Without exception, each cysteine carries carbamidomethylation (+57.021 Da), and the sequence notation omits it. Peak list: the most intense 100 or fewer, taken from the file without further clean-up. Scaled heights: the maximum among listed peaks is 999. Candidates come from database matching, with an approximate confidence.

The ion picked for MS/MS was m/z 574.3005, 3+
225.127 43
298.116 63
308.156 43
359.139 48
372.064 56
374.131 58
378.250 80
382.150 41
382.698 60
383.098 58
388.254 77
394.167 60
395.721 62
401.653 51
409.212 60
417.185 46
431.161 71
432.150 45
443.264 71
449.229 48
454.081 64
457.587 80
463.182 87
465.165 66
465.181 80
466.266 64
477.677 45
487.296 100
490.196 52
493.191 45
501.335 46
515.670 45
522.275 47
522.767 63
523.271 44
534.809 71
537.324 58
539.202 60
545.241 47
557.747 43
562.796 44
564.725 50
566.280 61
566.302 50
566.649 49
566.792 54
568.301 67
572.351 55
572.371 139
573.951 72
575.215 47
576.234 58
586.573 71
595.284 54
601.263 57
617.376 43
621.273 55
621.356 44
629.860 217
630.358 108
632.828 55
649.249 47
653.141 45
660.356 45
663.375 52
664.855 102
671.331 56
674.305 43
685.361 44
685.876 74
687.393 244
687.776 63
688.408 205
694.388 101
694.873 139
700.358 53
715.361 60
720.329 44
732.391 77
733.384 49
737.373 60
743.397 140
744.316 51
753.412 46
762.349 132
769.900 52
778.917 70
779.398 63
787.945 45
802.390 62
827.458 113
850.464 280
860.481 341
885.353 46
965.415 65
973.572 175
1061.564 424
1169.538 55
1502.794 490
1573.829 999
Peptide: FADEWVLKDKENVK (confidence 0.99)
Intensity explained: 38%
Bond coverage: 9 of 13
Protein: Hypothetical lipoprotein (Fjoh_2219, A5FHS8)
Species: Flavobacterium johnsoniae
Order not fixed by the main ion series: K10-K14
Peak assignments: y_5+ at 617.376, y_6+ at 732.391, y_7+ at 860.481, y_8+ at 973.572, y_8++ at 487.296, y_10++ at 629.860, y_11++ at 694.388, y_12+ at 1502.794, y_13+ at 1573.829, b_4+ at 463.182, b_5+ at 649.249, y_6-NH3+ at 715.361, y_10-NH3++ at 621.356, y_11-NH3++ at 685.876, y_12-NH3++ at 743.397, y_13-NH3++ at 778.917, b_13-NH3++ at 779.398, a_5+ at 621.273, prec-H2O+++ at 568.301, internal DEW at 431.161, y_10++ isotope at 630.358

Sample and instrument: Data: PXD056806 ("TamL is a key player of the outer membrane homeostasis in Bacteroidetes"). Species: Flavobacterium johnsoniae. Experimental condition: medium: CYE medium. The digesting enzyme was trypsin. Spectra from timsTOF Pro.